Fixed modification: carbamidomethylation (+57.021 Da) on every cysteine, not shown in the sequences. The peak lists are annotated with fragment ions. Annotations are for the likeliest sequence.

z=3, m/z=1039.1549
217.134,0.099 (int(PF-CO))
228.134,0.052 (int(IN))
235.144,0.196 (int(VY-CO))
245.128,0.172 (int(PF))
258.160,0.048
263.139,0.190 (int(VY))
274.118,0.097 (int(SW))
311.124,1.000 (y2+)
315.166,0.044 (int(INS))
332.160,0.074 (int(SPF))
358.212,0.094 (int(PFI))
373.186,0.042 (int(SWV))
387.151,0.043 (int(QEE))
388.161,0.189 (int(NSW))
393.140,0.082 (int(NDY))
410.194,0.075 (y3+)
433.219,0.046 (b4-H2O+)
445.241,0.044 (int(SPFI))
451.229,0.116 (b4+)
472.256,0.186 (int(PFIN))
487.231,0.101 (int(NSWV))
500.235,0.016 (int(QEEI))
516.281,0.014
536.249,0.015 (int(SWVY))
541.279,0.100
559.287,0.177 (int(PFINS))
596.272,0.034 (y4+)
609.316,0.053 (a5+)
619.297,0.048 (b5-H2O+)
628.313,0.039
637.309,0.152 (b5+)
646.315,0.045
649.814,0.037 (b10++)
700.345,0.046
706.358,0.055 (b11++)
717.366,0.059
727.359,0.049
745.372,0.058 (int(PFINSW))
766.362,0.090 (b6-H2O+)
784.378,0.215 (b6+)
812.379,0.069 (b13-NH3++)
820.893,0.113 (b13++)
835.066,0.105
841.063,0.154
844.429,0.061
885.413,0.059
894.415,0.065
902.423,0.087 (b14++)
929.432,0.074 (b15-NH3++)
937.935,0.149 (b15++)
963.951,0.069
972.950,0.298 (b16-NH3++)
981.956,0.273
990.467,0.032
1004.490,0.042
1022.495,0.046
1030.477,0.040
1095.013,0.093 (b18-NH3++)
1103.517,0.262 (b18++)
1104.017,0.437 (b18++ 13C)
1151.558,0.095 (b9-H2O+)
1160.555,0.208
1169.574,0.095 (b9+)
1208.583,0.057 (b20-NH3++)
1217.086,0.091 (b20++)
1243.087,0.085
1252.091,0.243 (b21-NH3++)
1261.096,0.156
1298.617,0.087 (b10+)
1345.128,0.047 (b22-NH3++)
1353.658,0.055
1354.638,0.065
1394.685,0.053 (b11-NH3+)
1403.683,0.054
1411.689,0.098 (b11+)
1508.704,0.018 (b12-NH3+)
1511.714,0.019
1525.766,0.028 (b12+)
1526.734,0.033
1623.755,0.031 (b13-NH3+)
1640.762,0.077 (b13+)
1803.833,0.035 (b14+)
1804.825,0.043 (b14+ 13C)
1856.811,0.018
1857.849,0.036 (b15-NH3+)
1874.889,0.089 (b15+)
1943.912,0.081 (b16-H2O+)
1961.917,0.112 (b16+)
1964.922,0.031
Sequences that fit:
#1 EIAHWFKQEEINDYASPFINSWVYE [almost certain]
PTMs: none
Elemental formula: C147H199N33O43
Monoisotopic mass: 3114.4400 Da
Cleavages seen: 16 of 24
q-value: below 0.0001
Observed mass: 3114.443 Da
Residues the ladder does not order: E1-H4, K7-E9, P17-F18, I19-N20, Y24-E25

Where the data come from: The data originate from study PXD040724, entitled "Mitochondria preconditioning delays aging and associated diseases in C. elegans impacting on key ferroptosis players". Taxon: Caenorhabditis elegans. Digestion of the proteins employed trypsin. Measurements were performed with Q Exactive as the instrument.